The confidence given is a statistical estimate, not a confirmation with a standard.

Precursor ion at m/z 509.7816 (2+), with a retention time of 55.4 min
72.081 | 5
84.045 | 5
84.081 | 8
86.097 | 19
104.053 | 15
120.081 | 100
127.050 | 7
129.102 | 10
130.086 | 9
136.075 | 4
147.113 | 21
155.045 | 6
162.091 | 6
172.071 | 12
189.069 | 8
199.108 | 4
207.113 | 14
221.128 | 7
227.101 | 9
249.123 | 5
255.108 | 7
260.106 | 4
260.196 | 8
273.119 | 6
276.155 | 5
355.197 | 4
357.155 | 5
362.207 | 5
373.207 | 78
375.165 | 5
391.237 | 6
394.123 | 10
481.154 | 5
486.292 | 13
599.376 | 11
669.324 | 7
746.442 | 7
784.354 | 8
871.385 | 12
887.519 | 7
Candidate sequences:
1. GNTFLIPEK [99%]
Modified residues: none
Chemical formula: C47H75N11O14
Theoretical neutral mass: 1017.5495 Da
Share of listed intensity explained: 72%
Protein match: Uncharacterized protein (PBR_1497, D8DTR3)
Species: Segatella baroniae
Observed mass: 1017.549 Da
Ion assignments: 84.05 (Imm-E-H2O) | 84.08 (Imm-K-NH3) | 86.10 (Imm-L/I) | 120.08 (Imm-F) | 129.10 (y1-H2O) | 130.09 (y1-NH3) | 147.11 (y1) | 155.05 (b2-NH3) | 172.07 (b2) | 199.11 (int. PE-CO) | 221.13 (int. TF-CO) | 227.10 (int. PE) | 249.12 (int. TF) | 255.11 (b3-H2O) | 273.12 (b3) | 276.16 (y2) | 355.20 (y3-H2O) | 362.21 (int. TFL) | 373.21 (y3) | 486.29 (y4) | 599.38 (y5) | 746.44 (y6)
Looks chimeric with: FSDYDMLK (2+), giving 260.20 (y2) | 391.24 (y3) | 669.32 (y5) | 784.35 (y6) | 871.39 (y7)

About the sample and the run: Taxonomy: Segatella baroniae B14. Sample details: strain: B14; material: cells; medium: M2-B. Peptides were generated by digestion with trypsin. Fragmentation: HCD; instrument: Q Exactive HF.